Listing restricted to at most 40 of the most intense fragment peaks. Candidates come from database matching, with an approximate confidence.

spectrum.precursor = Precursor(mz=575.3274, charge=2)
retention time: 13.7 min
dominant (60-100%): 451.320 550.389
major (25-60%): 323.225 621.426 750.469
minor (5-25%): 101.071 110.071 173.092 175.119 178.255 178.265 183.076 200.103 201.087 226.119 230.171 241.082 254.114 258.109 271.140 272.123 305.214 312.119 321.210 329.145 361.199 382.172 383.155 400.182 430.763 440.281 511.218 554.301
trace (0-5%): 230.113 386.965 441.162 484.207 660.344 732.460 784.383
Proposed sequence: EAAQEAVK(tmtpro)
Chance of being right: 0.99
Competing matches: none found
Mods: a TMTpro tag on K8; Formula: C43[13C]7H85N11[15N]2O17; Bond coverage: 6 of 7; Order taken from the database: E1-A2
Identified fragments: y_1 at 451.320; y_2 at 550.389; y_3 at 621.426; y_4 at 750.469; b_2 at 201.087; b_3 at 272.123; b_4 at 400.182; y_4-H2O at 732.460; y_5-H2O^2 at 430.763; b_2-H2O at 183.076; b_3-H2O at 254.114; b_4-H2O at 382.172; b_4-NH3 at 383.155; b_5-H2O at 511.218; a_2 at 173.092; internal AQ at 200.103; internal QE-CO at 230.113; internal QE at 258.109; internal AAQ at 271.140; internal AQE at 329.145; Imm-Q at 101.071; intact tag at 305.214

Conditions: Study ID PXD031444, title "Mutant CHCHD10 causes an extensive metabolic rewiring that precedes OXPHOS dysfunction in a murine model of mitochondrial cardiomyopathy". The biological material was derived from Mus musculus. Recorded for this sample: material: heart. Proteins were digested with trypsin. Tandem mass spectra were obtained on Orbitrap Fusion Lumos by means of HCD fragmentation.